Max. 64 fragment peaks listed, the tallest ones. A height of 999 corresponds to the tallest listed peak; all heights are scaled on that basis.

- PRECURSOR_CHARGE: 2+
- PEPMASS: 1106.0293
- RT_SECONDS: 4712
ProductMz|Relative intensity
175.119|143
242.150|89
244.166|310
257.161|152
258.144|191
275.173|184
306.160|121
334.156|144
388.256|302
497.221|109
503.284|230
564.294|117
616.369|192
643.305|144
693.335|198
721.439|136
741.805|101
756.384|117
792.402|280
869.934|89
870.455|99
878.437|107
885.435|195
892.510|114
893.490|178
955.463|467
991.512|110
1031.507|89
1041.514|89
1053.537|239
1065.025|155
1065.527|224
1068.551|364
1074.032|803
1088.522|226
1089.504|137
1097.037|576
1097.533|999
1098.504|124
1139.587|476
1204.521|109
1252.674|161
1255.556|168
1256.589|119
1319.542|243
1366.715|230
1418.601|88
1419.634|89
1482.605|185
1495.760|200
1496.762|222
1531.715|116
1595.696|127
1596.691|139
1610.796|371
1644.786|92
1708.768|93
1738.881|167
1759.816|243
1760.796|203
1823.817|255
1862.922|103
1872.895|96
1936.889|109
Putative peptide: ERDLELEM[Oxidation]GDDYILDLQK
Est. probability: 99%
Other candidates: none
Modifications: oxidation on M8 | Molecular formula: C94H151N23O36S | Backbone bonds with an ion: 12 of 17 | Protein match: GTP-binding protein 4 (GTPBP4, Q9BZE4) | Species: Homo sapiens | Neutral mass: 2210.044 Da
Assignments:
1097.533 → p-NH3 2+
1074.032 → p-CH4SO 2+
1097.037 → p-H2O 2+
388.256 → y3
1823.817 → b15
1759.816 → b15-CH4SO
1319.542 → b11
503.284 → y4
885.435 → b7
616.369 → y5
258.144 → y2-NH3
1482.605 → b12
275.173 → y2
257.161 → y2-H2O
643.305 → b5
1596.691 → b13 isotope
1089.504 → b9
1595.696 → b13
756.384 → b6
892.510 → y7
1936.889 → b16
1204.521 → b10
741.805 → b12 2+
1872.895 → b16-CH4SO
1708.768 → b14
1644.786 → b14-CH4SO
1041.514 → y17 2+

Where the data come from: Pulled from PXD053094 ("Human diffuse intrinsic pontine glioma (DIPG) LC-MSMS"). Sample origin: Homo sapiens. Conditions of this sample: material: anti-Flag immunoprecipitate from whole-cell lysate; extract: Flag affinity pull-down, SDS-PAGE gel bands. Digested with trypsin. The instrument in this experiment was Q Exactive HF; ions were fragmented by HCD.